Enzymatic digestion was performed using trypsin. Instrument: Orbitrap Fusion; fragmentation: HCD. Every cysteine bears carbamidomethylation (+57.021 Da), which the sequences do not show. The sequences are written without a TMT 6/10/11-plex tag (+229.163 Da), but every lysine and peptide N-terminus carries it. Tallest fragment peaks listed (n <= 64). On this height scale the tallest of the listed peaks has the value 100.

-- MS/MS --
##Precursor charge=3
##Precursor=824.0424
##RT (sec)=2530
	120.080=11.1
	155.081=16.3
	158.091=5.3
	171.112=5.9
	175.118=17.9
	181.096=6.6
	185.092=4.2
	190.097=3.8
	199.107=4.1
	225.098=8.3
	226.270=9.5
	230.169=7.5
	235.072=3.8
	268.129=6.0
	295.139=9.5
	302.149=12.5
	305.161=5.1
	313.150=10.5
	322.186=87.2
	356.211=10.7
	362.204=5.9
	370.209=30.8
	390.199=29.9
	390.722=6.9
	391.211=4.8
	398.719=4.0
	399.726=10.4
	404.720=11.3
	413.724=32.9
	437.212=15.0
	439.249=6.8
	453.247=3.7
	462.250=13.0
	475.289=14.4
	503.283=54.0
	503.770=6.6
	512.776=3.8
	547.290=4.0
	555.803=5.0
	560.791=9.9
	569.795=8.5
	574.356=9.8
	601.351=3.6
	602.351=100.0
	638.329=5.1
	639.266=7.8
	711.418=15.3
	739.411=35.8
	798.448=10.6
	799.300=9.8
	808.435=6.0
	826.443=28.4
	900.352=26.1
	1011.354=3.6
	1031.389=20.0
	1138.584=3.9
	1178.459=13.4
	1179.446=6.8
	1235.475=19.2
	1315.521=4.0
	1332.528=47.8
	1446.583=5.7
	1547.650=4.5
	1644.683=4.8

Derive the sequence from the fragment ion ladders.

The uncharged mass of the precursor at m/z 824.0424 (3+) is 2469.105 Da.

y series, reading in from the C-terminus, initial value water plus a proton (19.018):
y1 175.118: +156.100 = R
y2 322.186: +147.068 = F
y3 437.212: +115.026 = D
y5 639.266: +202.054 = a gap that may be D + S (this step gives no order)
y6 799.300: +160.034 = C(+57.02)
y7 900.352: +101.052 = T
y8 1031.389: +131.037 = M
y9 1178.459: +147.070 = F
y10 1235.475: +57.016 = G
y11 1332.528: +97.053 = P
y12 1446.583: +114.055 = N
y14 1644.683: +198.100 = a gap that may be P + T (this step gives no order)
Mass difference, last y ion to MH+: 825.43 = residues left unassigned

The b series goes from the N-terminus, and its starting value is a proton (1.007):
b1 390.199: +389.192 = C(+57.02) with the terminal +229.16
b2 503.283: +113.084 = L/I
b3 602.351: +99.068 = V
b4 739.411: +137.060 = H
b5 826.443: +87.032 = S
b? 1138.584: +312.141 = residues left unassigned

The steps fix CLVHS<198.100>NPGFMTC<202.054>DFR, where a mass stands for residues that they leave open. Any L could be I.

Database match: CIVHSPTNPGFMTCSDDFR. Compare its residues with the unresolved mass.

- PT: calculated 198.100, observed 198.100
- SD: calculated 202.059, observed 202.054
The whole peptide comes to 2469.108 Da, against 2469.105 measured.

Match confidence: very strong, 99%
Marked peaks:
* 175.12 = y1
* 322.19 = y2
* 437.21 = y3
* 639.27 = y5
* 799.30 = y6
* 900.35 = y7
* 1031.39 = y8
* 1178.46 = y9
* 1235.48 = y10
* 1332.53 = y11
* 1446.58 = y12
* 1644.68 = y14
* 390.20 = b1
* 503.28 = b2
* 602.35 = b3
* 739.41 = b4
* 370.21 = b4++
* 826.44 = b5
* 413.72 = b5++
* 462.25 = b6++
* 512.78 = b7++
* 1138.58 = b8
* 569.80 = b8++
* 158.09 = y1-NH3
* 305.16 = y2-NH3
* 808.44 = b5-H2O
* 404.72 = b5-H2O++
* 453.25 = b6-H2O++
* 503.77 = b7-H2O++
* 560.79 = b8-H2O++
* 362.20 = a1
* 475.29 = a2
* 574.36 = a3
* 711.42 = a4
* 798.45 = a5
* 155.08 = int PG
* 171.11 = int PT-CO
* 181.10 = int PT-H2O
* 185.09 = int SP
* 199.11 = int PT
* 225.10 = int HS
* 295.14 = int PTN-H2O
* 302.15 = int PGF
* 313.15 = int PTN
* 120.08 = immonium F
* 230.17 = intact tag